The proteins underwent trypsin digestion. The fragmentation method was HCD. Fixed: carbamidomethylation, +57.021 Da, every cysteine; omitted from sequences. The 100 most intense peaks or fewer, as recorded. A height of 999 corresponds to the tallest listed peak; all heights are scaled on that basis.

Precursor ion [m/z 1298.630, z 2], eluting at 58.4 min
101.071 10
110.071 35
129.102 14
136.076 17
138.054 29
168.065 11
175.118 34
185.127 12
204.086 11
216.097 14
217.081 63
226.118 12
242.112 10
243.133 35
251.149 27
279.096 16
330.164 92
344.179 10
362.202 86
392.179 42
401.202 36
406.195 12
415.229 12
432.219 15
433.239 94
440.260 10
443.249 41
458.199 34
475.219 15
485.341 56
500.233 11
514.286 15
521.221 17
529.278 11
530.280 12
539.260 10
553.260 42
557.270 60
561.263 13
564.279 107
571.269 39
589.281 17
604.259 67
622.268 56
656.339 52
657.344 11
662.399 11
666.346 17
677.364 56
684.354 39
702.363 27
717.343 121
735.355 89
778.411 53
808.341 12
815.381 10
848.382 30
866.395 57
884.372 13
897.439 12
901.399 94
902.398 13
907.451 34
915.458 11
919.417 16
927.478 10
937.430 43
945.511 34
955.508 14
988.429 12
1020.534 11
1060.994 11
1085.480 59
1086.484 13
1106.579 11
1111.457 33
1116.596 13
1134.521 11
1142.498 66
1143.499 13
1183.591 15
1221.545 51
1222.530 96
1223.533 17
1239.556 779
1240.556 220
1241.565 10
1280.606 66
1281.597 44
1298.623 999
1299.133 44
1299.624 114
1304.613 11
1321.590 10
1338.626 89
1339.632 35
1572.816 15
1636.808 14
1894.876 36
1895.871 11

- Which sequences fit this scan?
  {"SEIISTAPSSWVVPGPSPNEENNGK": "99%"}

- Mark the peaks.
  129.102 y1-H2O | 217.081 b2 | 242.112 internal GPS | 243.133 internal EI | 330.164 b3 | 432.219 y4 | 443.249 b4 | 458.199 internal PSSW | 530.280 b5 | 557.270 internal PSSWV | 561.263 y5 | 656.339 internal PSSWVV | 657.344 internal PSSWVV 13C | 684.354 b7-H2O | 702.363 b7 | 884.372 y8-NH3 | 901.399 y8 | 902.398 y8 13C | 988.429 y9 | 1085.480 y10 | 1086.484 y10 13C | 1142.498 y11 | 1143.499 y11 13C | 1221.545 y12-H2O | 1222.530 y12-NH3 | 1223.533 y12-NH3 13C | 1239.556 y12 | 1240.556 y12 13C | 1241.565 y12 13C2 | 1298.623 p^2 | 1299.133 p^2 13C | 1299.624 p^2 13C2 | 1321.590 y13-NH3 | 1338.626 y13 | 1339.632 y13 13C | 1894.876 y18 | 1895.871 y18 13C

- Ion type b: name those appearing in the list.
  b2, b3, b4, b5 and b7.

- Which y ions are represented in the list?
  y4, y5, y8, y9, y10, y11, y12, y13 and y18.

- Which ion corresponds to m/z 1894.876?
  Ion: y18. m/z: 1894.876. Corresponds to the last 18 residues (PSSWVVPGPSPNEENNGK), charge 1+.

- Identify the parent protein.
  BCL-6 corepressor (BCOR, Q6W2J9), residues 499 to 523.